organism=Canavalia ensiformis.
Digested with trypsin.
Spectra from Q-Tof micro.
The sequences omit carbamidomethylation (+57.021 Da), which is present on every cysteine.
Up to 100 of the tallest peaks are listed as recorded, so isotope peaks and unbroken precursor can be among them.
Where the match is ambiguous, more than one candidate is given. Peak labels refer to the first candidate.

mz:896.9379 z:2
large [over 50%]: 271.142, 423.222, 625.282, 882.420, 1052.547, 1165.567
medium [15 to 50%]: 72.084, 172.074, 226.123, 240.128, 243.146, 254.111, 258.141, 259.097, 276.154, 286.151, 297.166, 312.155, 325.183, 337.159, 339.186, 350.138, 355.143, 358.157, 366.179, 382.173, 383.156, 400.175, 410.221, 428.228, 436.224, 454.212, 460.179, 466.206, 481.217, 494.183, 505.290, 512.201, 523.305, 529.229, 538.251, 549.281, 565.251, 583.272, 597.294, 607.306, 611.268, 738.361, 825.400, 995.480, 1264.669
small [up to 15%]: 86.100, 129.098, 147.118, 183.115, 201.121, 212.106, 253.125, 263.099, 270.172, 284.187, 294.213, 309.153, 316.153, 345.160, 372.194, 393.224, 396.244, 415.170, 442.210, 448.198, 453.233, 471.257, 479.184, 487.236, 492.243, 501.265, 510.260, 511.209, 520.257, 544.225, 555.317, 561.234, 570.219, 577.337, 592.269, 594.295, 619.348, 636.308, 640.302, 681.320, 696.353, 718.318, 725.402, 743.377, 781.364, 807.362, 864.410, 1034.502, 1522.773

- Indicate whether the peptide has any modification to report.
  No modification to report.

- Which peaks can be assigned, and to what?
  147.118 y1
172.074 b2
183.115 internal-SL-H2O
201.121 internal-SL
243.146 a3
253.125 b3-H2O
254.111 b3-NH3
258.141 y2-H2O
259.097 internal-EE
263.099 internal-DF
271.142 b3
276.154 y2
316.153 internal-LSD
350.138 internal-SDF
358.157 internal-VEE
372.194 a4
382.173 b4-H2O
383.156 b4-NH3
400.175 b4
423.222 y3
479.184 internal-SDFE
511.209 b5-H2O
512.201 b5-NH3
520.257 y4-H2O
529.229 b5
538.251 y4
611.268 b6-NH3
625.282 y5
738.361 y6
781.364 b8-NH3
807.362 y7-H2O
825.400 y7
864.410 y8-H2O
882.420 y8
995.480 y9
1034.502 y10-H2O
1052.547 y10
1165.567 y11
1264.669 y12
1522.773 y14

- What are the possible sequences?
  1. NGVEEVLGLGSLSDFEK (99%)